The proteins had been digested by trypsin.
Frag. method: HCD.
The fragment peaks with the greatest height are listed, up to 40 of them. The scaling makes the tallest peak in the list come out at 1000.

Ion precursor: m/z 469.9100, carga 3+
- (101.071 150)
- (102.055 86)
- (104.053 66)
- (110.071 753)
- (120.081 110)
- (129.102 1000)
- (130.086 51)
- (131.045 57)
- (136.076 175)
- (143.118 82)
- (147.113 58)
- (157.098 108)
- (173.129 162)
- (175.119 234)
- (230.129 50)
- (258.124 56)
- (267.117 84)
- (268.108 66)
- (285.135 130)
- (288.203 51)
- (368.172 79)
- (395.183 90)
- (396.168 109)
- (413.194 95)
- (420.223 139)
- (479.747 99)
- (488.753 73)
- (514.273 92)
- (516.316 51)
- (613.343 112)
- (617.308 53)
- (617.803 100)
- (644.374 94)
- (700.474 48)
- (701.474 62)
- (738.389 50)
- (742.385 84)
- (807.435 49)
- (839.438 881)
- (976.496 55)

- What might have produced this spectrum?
  GVQFHPEVTHTR - very high, 99%

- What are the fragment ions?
  a2 (129.102), y7 (839.438), immonium H (110.071), y1 (175.119), immonium Q (101.071), y7^2 (420.223), FH internal (285.135), y5 (613.343), immonium F (120.081), b2 (157.098), y10-NH3^2 (617.803), y8-H2O^2 (479.747), QFH internal (413.194), y4 (514.273), immonium E (102.055), y6 (742.385), y8^2 (488.753), y8 (976.496), b11^2 (617.308)

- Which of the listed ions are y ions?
  y1, y4, y5, y6, y7 and y8.

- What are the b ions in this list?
  b2 and b11.

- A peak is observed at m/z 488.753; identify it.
  For m/z 488.753, the assignment is y8^2: the last 8 residues (HPEVTHTR), charge 2+.

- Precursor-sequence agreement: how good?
  Calc. m/z 469.9091, error +1.9 ppm.